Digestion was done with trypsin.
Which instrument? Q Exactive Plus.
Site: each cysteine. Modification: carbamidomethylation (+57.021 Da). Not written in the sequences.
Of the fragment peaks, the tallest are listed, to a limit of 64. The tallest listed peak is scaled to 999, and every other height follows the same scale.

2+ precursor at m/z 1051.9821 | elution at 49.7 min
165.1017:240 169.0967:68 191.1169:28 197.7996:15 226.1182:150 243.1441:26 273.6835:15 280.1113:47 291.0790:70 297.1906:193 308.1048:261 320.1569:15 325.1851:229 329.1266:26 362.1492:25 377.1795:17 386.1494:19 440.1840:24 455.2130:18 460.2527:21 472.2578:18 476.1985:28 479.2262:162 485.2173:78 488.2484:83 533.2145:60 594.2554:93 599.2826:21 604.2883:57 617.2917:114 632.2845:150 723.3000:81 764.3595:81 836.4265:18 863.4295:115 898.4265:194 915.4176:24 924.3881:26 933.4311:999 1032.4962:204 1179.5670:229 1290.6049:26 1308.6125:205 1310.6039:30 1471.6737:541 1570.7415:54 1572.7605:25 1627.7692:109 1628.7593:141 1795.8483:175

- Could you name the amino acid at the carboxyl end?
  Lysine, written K.

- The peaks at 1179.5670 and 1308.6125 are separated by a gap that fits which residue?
  The distance between the peaks is 129.0455, which fits the residue mass of glutamate (E), 129.0426.

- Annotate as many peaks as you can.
  479.2262 (y5), 594.2554 (y6 +D), 723.3000 (y7 +E), 933.4311 (y9 +PL), 1032.4962 (y10 +V), 1179.5670 (y11 +F), 1308.6125 (y12 +E), 1471.6737 (y13 +Y), 1570.7415 (y14 +V), 1627.7692 (y15 +G), 1795.8483 (y17 +PA), 898.4265 (y17(2+)), 308.1048 (b2 +FC), 476.1985 (b4 +PA), 533.2145 (b5 +G), 632.2845 (b6 +V), 924.3881 (b8 +YE), 915.4176 (y9-H2O), 1290.6049 (y12-H2O), 280.1113 (a2), 604.2883 (a6), 169.0967 (int. PA), 226.1182 (int. PAG), 320.1569 (int. GVY), 325.1851 (int. PAGV), 329.1266 (int. CPA), 386.1494 (int. CPAG), 455.2130 (int. PLED), 488.2484 (int. PAGVY), 617.2917 (int. PAGVYE), 1628.7593 (y15 13C)

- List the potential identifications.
  FCPAGVYEFVPLEDGSGMK
Certainty: 0.99

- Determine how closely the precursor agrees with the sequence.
  The theoretical value, m/z 1051.9817, yields a relative error of +0.4 ppm.

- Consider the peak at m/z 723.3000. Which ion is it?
  The peak at m/z 723.3000 belongs to y7, i.e. the last 7 residues (EDGSGMK), charge 1+.

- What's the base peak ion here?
  The signal at m/z 933.4311 corresponds to y9, namely the last 9 residues (PLEDGSGMK), charge 1+.